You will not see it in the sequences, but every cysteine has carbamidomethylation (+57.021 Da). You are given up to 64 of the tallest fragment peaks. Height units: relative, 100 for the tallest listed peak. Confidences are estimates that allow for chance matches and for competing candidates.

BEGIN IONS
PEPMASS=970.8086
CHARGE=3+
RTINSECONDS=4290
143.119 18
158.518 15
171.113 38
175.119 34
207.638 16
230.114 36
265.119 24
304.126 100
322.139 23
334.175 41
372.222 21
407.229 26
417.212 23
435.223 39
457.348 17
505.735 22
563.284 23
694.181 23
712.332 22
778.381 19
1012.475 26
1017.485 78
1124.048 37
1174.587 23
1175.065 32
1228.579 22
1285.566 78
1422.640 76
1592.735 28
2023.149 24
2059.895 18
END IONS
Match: LGYTQTNVGEALAAVHGSEFSQTTICR, probability 99%
Theoretical neutral mass: 2909.3978 Da | Precursor error: +2.1 ppm | Share of listed intensity explained: 70% | Bonds covered: 13 of 26 | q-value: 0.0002 | Residues the ladder does not order: L1-G2, G9-A13, A14-V15, S18-E19, F20-C26
Fragment matches:
y1	175.12
y8	1012.48
y10	1228.58
y11	1285.57
y12	1422.64
y14	1592.74
y19++	1017.49
y21++	1124.05
y22++	1174.59
b2	171.11
b3	334.18
b4	435.22
b5	563.28
b7	778.38
b4-H2O	417.21
a2	143.12
a4	407.23
internal TQ	230.11
internal YT	265.12
internal GYT	322.14

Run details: The material is from Bos taurus. Experimental condition: material: anterior pituitary; time: 21 weeks of age. The digest was prepared with trypsin. Setup: Q Exactive HF, HCD.